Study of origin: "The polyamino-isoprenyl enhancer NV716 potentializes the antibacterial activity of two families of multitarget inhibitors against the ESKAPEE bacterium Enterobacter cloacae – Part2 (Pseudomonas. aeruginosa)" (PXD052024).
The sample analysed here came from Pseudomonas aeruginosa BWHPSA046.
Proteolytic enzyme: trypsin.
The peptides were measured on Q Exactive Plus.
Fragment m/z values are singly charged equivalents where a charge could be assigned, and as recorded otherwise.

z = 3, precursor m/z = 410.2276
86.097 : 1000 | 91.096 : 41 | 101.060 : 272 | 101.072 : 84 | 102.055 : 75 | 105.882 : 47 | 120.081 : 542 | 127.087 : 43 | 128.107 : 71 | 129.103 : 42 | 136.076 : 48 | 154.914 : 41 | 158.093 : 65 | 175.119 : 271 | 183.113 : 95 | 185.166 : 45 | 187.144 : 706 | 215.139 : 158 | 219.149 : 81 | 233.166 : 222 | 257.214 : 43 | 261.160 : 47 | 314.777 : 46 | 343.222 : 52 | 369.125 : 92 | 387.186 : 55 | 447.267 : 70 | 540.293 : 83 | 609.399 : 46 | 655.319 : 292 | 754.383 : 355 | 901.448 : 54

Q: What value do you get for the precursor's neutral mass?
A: 1227.661 Da, obtained as 3 × (m/z − 1.00728).

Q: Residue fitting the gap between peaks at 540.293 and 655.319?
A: With a residue mass of 115.027, aspartate (D) matches the gap of 115.026.

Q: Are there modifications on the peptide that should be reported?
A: No, none to report.

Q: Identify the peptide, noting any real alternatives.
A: TILFVDEVHR
Estimated probability: 99%

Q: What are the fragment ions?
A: y1 (175.119); y4 (540.293); y5 (655.319); y6 (754.383); y7 (901.448); b2 (215.139); y1-NH3 (158.093); a2 (187.144); int(LF-CO) (233.166); int(LF) (261.160); immonium L/I (86.097); immonium E (102.055); immonium F (120.081)

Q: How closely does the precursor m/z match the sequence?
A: Theoretical m/z 410.2277; mass error -0.2 ppm.